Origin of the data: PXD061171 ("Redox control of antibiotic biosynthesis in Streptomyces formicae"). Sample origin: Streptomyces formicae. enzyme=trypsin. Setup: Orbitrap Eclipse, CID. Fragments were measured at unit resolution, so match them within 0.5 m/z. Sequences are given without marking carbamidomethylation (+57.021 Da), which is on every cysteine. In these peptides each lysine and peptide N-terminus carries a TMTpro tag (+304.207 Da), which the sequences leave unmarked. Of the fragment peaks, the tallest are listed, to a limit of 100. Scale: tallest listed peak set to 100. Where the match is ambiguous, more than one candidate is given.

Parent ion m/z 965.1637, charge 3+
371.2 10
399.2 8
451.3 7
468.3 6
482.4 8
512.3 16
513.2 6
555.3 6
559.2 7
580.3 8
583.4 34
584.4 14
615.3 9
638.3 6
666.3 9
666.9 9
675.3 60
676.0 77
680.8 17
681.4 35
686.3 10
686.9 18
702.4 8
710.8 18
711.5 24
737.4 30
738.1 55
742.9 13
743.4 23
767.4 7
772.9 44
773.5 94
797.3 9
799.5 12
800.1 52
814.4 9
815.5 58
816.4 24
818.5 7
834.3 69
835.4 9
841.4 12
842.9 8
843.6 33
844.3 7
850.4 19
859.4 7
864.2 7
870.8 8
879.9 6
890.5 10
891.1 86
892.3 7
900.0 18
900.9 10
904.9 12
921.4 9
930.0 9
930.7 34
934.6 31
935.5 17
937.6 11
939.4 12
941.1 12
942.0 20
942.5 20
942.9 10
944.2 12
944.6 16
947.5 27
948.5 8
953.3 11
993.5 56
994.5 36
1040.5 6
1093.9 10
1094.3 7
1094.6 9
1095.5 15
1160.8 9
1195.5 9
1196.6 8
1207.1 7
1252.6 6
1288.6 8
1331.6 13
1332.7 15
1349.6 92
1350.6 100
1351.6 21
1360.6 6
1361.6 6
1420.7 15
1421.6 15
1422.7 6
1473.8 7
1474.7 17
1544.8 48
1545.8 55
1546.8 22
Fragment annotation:
b1 468.3
y4 482.4
b2 615.3
y6 638.3
y13^2 675.3
b3 702.4
y14^2 710.8
b4 815.5
b4 M+1 816.4
b13^2 850.4
b15-H2O^2 942.0
y9 993.5
y9 M+1 994.5
y20^2 1040.5
y10 1094.6
y11 1195.5
y11 M+1 1196.6
y12 1252.6
b22^2 or y13-H2O 1331.6
a9 or y13-NH3 1332.7
y13 1349.6
y14 1420.7
y14 M+1 1421.6
b10 1473.8
b11 1544.8
b11 M+1 1545.8
Interpretation: YFSLFPPGFLAPGTTPEEGVYSGR
Confidence in the match: very high
Competing matches: none
Elemental formula: C131[13C]7H198N28[15N]2O38; Monoisotopic mass: 2892.4659 Da; Matched intensity: 30%; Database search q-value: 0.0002; Protein match: Phytanoyl-CoA dioxygenase (KY5_6964c, A0A291QK82); Organism: Streptomyces formicae; Observed mass: 2892.469 Da